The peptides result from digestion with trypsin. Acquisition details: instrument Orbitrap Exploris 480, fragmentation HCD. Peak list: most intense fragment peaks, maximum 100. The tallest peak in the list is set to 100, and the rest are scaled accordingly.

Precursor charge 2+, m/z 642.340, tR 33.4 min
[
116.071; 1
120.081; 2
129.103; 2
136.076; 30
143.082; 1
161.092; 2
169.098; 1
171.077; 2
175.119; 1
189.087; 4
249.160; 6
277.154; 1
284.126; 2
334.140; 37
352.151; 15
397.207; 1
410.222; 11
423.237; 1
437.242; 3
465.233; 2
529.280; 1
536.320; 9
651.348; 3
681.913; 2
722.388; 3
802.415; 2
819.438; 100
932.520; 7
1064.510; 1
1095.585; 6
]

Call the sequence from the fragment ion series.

The precursor m/z of 642.340 at charge 2+ translates to a neutral mass of 1282.665 Da.

From a start of water plus a proton (19.018), the y ions read from the C-terminal end:
y1 175.119: +156.101 = R
y3 423.237: +248.118 = possibly F + T (order not shown)
y4 536.320: +113.083 = L/I
y5 651.348: +115.028 = D
y6 722.388: +71.040 = A
y7 819.438: +97.050 = P
y8 932.520: +113.082 = L/I
y9 1095.585: +163.065 = Y
Interval from the last y ion to the full peptide (MH+): 188.09 = possibly S + T (order not shown)

b series, read from the N-terminus, starting from a proton (1.007):
b2 189.087: +188.080 = possibly G + M, or S + T (order not shown)
b3 352.151: +163.064 = Y
b4 465.233: +113.082 = L/I

Combined: [188.080]YLPADL[248.118]R. These steps give only the mass of each gap. Mass does not tell L from I, so L stands for either.

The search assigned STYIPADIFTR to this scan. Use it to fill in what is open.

188.080: ST, 188.080 by calculation
248.118: FT, 248.116 by calculation
Peptide mass: 1282.656 Da (calculated).

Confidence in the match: secure
Peak identities: 120.081 is imm(F); 136.076 is imm(Y); 161.092 is a2; 169.098 is internal PA; 171.077 is b2-H2O; 175.119 is y1; 189.087 is b2; 249.160 is internal YI-CO; 277.154 is internal YI; 284.126 is internal PAD; 334.140 is b3-H2O; 352.151 is b3; 397.207 is internal IPAD; 410.222 is y7²⁺; 423.237 is y3; 437.242 is a4; 465.233 is b4; 536.320 is y4; 651.348 is y5; 722.388 is y6; 802.415 is y7-NH3; 819.438 is y7; 932.520 is y8; 1095.585 is y9